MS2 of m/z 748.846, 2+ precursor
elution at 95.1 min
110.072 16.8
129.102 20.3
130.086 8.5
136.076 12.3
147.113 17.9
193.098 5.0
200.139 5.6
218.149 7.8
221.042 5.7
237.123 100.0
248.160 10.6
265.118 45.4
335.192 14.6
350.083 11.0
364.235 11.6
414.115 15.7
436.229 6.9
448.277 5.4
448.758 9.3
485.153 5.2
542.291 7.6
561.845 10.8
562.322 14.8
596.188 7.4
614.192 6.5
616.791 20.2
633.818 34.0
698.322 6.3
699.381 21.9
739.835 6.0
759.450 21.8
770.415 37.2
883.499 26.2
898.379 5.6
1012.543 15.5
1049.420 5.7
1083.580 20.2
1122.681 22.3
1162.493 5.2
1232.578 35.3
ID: TYC[+45.9877]AEIAHNISTK (confidence 90%)
Source protein: Large ribosomal subunit protein eL32y (RPL32B, Q9FHG2); Location: 92-104; Organism: Arabidopsis thaliana; Measured neutral mass: 1495.677 Da
Peak identities:
m/z 237.12: a2
m/z 265.12: b2
m/z 770.42: y7
m/z 1232.58: y11
m/z 883.50: y8
m/z 699.38: y6
m/z 129.10: y1-H2O
m/z 616.79: y11^2
m/z 1083.58: y10
m/z 147.11: y1
m/z 110.07: imm. H
m/z 414.12: b3
m/z 1012.54: y9
m/z 562.32: y5
m/z 335.19: y3
m/z 136.08: imm. Y
m/z 350.08: internal-C[+45.9877]AE
m/z 248.16: y2
m/z 130.09: y1-NH3
m/z 542.29: y10^2
m/z 596.19: b5-H2O
m/z 436.23: internal-IAHN
m/z 614.19: b5
m/z 698.32: y12^2
m/z 739.84: precursor-H2O^2
m/z 1049.42: b9
m/z 221.04: internal-C[+45.9877]A
m/z 448.28: y4
m/z 485.15: b4
m/z 1162.49: b10

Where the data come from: The biological material was derived from Arabidopsis thaliana. Experimental condition: material: seedling nuclei; time: 10 days old; genotype: DEK3 T313A-GFP (phospho-null); treatment: GFP immunoprecipitation; extract: anti-GFP pull-down of cross-linked nuclear extract. Enzyme: trypsin. Setup: Q Exactive, HCD.